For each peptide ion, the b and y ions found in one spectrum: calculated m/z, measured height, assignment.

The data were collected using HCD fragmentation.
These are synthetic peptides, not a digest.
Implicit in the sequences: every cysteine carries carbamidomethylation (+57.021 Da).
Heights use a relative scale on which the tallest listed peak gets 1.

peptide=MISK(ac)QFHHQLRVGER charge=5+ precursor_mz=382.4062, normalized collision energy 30
175.119:0.280 = y1; 245.132:0.050 = b2; 308.680:0.020 = y5 2+; 332.190:0.230 = y8 3+; 361.183:0.130 = y3; 365.222:0.240 = y6 2+; 377.876:0.340 = y9 3+; 426.899:0.120 = y10 3+; 429.251:0.460 = y7 2+; 460.251:0.110 = y4;
469.585:0.080 = y11 3+; 497.781:1.000 = y8 2+; 526.287:0.270 = y12 3+; 555.297:0.490 = y13 3+; 566.310:0.510 = y9 2+; 639.844:0.460 = y10 2+; 703.874:0.410 = y11 2+

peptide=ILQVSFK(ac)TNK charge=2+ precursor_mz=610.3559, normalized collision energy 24
147.113:0.040 = y1; 227.175:0.480 = b2; 261.156:0.050 = y2; 355.234:0.630 = b3; 362.203:0.150 = y3; 383.708:0.050 = y6 2+; 454.302:0.150 = b4; 497.272:0.530 = y8 2+; 532.309:0.140 = y4; 541.334:0.040 = b5;
553.814:0.230 = y9 2+; 679.377:0.220 = y5; 688.403:0.010 = b6; 766.409:1.000 = y6; 858.508:0.050 = b7; 865.478:0.870 = y7; 993.536:0.900 = y8; 1106.620:0.110 = y9

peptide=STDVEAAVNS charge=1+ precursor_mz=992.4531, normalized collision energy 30
220.093:0.250 = y2; 304.114:0.600 = b3; 403.182:0.540 = b4; 532.225:0.350 = b5; 603.262:0.730 = b6; 674.299:1.000 = b7; 773.368:0.240 = b8